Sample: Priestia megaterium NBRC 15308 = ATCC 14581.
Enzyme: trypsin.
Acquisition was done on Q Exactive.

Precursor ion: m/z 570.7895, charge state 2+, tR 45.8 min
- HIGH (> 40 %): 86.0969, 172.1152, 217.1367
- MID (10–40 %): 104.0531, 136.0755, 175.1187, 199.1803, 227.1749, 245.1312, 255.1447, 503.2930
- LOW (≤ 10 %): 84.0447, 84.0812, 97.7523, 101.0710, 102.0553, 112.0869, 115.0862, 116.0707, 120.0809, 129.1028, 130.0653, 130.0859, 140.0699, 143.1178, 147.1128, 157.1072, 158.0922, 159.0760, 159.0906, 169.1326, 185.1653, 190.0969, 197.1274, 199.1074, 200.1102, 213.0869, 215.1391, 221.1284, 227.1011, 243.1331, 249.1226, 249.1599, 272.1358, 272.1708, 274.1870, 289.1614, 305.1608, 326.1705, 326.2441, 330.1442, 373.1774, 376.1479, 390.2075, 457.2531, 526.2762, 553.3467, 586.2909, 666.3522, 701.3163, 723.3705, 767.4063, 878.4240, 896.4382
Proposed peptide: MIETYLTNR
How sure: 99%
Chemical formula: C49H81N13O16S; Bonds covered: 7 of 8; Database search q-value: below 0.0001; From protein: Probable GTP-binding protein EngB (ysxC, A0A0B6ANT0); Order taken from the database: M1-I2
Ions assigned:
Imm-E-H2O	84.0447
Imm-L/I	86.0969
Imm-E	102.0553
Imm-M	104.0531
Imm-R-NH3	112.0869
Imm-Y	136.0755
y1-H2O	157.1072
y1-NH3	158.0922
y1	175.1187
internal LT-H2O	197.1274
internal LT	215.1391
a2	217.1367
internal IE	243.1331
b2	245.1312
y2-NH3	272.1358
y2	289.1614
y3-NH3	373.1774
y3	390.2075
y4	503.2930
y5	666.3522
y6	767.4063
y7-H2O	878.4240
y7	896.4382